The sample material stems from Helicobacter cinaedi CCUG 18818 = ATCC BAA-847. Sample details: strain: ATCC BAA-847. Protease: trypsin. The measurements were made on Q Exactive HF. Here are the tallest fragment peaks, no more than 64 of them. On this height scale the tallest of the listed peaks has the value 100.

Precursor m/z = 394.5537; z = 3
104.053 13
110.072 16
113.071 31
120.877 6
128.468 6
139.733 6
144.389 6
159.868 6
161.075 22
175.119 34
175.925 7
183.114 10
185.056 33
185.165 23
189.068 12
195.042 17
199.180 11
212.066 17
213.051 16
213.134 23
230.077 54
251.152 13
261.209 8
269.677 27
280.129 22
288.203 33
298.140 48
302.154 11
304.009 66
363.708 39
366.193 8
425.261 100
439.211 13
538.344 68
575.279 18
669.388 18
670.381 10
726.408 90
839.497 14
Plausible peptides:
* DNILGMIHIR (confidence 99%)
Modified residues: none; Mass error: +0.5 ppm; Matched intensity: 65%; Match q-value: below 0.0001; Species: Helicobacter cinaedi; Residues whose order the peaks leave open: D1-N2
Marked peaks:
- 175.119: y1
- 288.203: y2
- 425.261: y3
- 213.134: y3++
- 538.344: y4
- 269.677: y4++
- 669.388: y5
- 726.408: y6
- 363.708: y6++
- 839.497: y7
- 230.077: b2
- 212.066: b2-H2O
- 213.051: b2-NH3
- 161.075: GM-CO internal
- 189.068: GM internal
- 251.152: IH internal
- 302.154: LGM internal
- 439.211: GMIH internal
- 104.053: immonium M
- 110.072: immonium H